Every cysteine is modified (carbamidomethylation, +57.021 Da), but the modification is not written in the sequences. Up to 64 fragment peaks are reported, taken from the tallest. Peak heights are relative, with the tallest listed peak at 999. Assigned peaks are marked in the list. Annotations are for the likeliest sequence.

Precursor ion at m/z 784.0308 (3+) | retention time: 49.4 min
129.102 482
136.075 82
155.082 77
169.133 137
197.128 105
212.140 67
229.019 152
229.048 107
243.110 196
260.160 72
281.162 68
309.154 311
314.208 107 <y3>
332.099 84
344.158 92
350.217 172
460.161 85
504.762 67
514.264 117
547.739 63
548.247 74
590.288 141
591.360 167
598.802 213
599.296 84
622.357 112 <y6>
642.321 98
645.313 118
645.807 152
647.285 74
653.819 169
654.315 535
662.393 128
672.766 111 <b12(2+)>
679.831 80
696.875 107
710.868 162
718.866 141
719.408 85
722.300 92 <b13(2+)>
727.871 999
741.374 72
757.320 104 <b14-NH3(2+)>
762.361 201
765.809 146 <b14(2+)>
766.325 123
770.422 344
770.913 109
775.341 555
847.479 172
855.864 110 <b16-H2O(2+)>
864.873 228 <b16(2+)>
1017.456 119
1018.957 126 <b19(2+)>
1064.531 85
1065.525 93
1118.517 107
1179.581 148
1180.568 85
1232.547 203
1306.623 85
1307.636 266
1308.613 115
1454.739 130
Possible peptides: {"KSNSQSDSHDEEVSPTPPNPVV": "60%", "something unlisted": "40%"}

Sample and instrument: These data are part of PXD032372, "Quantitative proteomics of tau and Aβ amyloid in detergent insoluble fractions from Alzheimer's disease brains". organism=Homo sapiens. Recorded for this sample: material: frontal cortex; clinical group: Alzheimer's disease. Digestion protease: Lys-N. The mass spectrometer used was Orbitrap Eclipse, with HCD as the fragmentation method.